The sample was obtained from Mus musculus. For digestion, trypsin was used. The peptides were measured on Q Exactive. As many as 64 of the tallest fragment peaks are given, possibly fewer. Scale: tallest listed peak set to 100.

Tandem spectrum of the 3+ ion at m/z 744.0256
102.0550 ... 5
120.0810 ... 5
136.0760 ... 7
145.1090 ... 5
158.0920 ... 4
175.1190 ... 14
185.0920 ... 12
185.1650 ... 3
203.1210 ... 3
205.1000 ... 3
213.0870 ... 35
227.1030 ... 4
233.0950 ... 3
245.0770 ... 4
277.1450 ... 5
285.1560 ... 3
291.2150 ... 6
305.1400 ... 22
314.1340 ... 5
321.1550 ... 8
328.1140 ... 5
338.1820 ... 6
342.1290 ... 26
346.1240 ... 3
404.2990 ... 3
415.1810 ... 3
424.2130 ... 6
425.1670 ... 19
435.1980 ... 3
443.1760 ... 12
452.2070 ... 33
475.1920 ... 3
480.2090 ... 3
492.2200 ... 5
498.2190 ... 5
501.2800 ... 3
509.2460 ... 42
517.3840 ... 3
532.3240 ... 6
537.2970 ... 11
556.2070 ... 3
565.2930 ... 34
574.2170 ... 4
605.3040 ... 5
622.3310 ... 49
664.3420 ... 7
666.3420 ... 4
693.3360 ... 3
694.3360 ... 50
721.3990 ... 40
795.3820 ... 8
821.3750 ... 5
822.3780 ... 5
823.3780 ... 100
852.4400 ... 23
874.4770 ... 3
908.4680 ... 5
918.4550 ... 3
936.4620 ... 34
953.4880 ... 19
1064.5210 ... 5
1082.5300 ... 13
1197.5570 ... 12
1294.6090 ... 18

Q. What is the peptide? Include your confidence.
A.
1. [+144.1021]-C[+57.0215]FIEEIPDETMVIGNYR, probability 99%

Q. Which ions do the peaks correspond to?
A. 102.0550 imm. E, 120.0810 imm. F, 136.0760 imm. Y, 145.1090 intact tag, 158.0920 y1-NH3, 175.1190 y1, 185.0920 int PD-CO, 205.1000 int TM-CO, 213.0870 int PD, 233.0950 int TM, 245.0770 int DE, 277.1450 a1, 285.1560 int IGN, 305.1400 b1, 321.1550 y2-NH3, 328.1140 int DET-H2O, 338.1820 y2, 342.1290 int PDE, 346.1240 int DET, 424.2130 a2, 435.1980 y3-NH3, 443.1760 int PDET, 452.2070 b2, 492.2200 y4-NH3, 509.2460 y4, 537.2970 a3, 565.2930 b3, 574.2170 int PDETM, 605.3040 y5-NH3, 622.3310 y5, 666.3420 a4, 694.3360 b4, 721.3990 y6, 795.3820 a5, 823.3780 b5, 852.4400 y7, 908.4680 a6, 918.4550 b6-H2O, 936.4620 b6, 953.4880 y8, 1064.5210 y9-H2O, 1082.5300 y9, 1197.5570 y10, 1294.6090 y11

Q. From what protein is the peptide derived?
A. Transmembrane emp24 domain-containing protein 4 (Tmed4, Q8R1V4), residues 41 to 57 (other genes whose proteins hold it: 1).